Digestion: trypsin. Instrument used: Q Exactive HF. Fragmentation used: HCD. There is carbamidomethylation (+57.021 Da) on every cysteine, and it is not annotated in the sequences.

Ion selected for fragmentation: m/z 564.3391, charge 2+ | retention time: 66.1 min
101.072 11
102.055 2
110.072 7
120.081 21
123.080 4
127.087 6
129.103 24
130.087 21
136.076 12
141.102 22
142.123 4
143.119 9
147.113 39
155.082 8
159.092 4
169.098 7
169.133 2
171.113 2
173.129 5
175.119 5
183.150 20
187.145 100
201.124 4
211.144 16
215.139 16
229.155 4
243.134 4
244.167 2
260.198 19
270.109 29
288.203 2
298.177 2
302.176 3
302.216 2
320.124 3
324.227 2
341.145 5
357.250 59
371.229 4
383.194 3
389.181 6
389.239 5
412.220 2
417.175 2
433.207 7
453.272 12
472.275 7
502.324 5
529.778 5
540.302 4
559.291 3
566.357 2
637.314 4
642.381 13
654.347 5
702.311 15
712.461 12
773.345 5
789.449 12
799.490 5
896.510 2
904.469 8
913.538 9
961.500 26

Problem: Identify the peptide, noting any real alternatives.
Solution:
  TLNSPLLEIK | 99%

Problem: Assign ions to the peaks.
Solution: 102.055 (imm E), 129.103 (y1-H2O), 130.087 (y1-NH3), 147.113 (y1), 187.145 (a2), 215.139 (b2), 260.198 (y2), 298.177 (int(SPL)), 324.227 (int(PLL)), 371.229 (y3-H2O), 389.239 (y3), 412.220 (int(LNSP)), 453.272 (int(PLLE)), 502.324 (y4), 566.357 (int(PLLEI)), 712.461 (y6), 799.490 (y7), 896.510 (y8-NH3), 913.538 (y8)
Probable co-eluting peptide: APGDFGLDPLK, charge 2, m/z 565.30; its peaks: 169.098 (b2), 341.145 (b4), 357.250 (y3), 472.275 (y4), 642.381 (y6), 773.345 (b8), 789.449 (y7), 961.500 (y9)